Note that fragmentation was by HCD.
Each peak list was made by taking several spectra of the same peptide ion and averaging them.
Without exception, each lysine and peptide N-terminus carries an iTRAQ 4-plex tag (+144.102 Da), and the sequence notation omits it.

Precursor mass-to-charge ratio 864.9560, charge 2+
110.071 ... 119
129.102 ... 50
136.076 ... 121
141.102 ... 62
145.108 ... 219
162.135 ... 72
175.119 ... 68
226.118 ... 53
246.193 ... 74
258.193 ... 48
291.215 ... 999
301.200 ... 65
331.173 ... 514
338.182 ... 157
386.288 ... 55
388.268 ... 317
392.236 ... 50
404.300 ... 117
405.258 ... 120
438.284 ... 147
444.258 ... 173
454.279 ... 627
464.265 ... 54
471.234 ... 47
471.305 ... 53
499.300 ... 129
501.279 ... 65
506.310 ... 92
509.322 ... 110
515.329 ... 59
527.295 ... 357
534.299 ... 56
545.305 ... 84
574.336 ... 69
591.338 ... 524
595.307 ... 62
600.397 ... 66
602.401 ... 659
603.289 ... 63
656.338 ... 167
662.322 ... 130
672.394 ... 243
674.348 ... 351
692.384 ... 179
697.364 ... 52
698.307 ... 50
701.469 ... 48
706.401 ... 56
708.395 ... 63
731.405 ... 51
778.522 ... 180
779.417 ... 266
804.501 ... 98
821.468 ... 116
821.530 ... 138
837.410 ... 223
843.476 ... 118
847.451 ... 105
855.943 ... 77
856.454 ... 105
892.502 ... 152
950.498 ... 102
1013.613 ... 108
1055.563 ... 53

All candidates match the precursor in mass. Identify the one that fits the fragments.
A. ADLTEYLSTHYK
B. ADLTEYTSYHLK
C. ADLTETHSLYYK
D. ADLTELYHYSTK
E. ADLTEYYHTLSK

A; ADLTEYLSTHYK. The number of matched b and y ions is 13 for A, 9 for B, 7 for C, 8 for D and 8 for E.

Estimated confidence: secure, 99%
Fragment matches: 291.22 = y1; 454.28 = y2; 591.34 = y3; 331.17 = b2; 527.30 = b4-18; 674.35 = b5; 779.42 = y5; 837.41 = b6; 145.11 = tag ion; 692.38 = y4; 444.26 = b3; 656.34 = b5-18; 892.50 = y6; 136.08 = Imm-Y; 110.07 = Imm-H; 856.45 = prec-18^2 isotope; 950.50 = b7; 545.31 = b4; 855.94 = prec-18^2; 1055.56 = y7